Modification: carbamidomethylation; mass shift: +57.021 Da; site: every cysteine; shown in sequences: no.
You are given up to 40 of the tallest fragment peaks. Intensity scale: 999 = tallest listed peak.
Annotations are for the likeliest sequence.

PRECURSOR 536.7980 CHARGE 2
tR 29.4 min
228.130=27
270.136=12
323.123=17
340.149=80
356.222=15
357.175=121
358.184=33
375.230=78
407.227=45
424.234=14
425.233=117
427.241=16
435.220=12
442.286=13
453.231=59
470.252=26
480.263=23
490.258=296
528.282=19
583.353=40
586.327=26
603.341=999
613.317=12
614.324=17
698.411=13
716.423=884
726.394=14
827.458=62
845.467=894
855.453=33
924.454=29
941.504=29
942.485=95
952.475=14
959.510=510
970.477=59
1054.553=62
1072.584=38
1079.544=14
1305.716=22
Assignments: 228.130 b2 | 340.149 b3-17 | 357.175 b3 | 375.230 y3 | 453.231 b4-17 | 470.252 b4 | 480.263 y8^2+ | 490.258 y4 | 528.282 precursor-17^2+ | 603.341 y5 | 698.411 y6-18 | 716.423 y6 | 827.458 y7-18 | 845.467 y7 | 941.504 y8-18 | 942.485 y8-17 | 959.510 y8 | 1072.584 precursor
Best hit: LNELLDSIR
Confidence: 99%
Alternatives: none in contention
Mods: none | Molecular formula: C46H81N13O16 | Mass error: -10.2 ppm | Explained intensity: 87% | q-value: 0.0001 | From protein: Transcriptional repressor Tup1 N-terminal domain-containing protein (PDIGIT_LOCUS6484, A0A9W4UEJ3) | Species: Periconia digitata | Precursor neutral mass: 1071.581 Da

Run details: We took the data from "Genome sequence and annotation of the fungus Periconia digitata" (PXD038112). The sample is from Periconia digitata. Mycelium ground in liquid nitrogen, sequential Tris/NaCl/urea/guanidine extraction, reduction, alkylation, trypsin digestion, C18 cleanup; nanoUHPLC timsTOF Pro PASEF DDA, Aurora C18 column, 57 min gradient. The sample: strain: Y3 (CNCM I-4278); material: mycelium. Cleaved with trypsin. For these measurements the instrument was timsTOF Pro.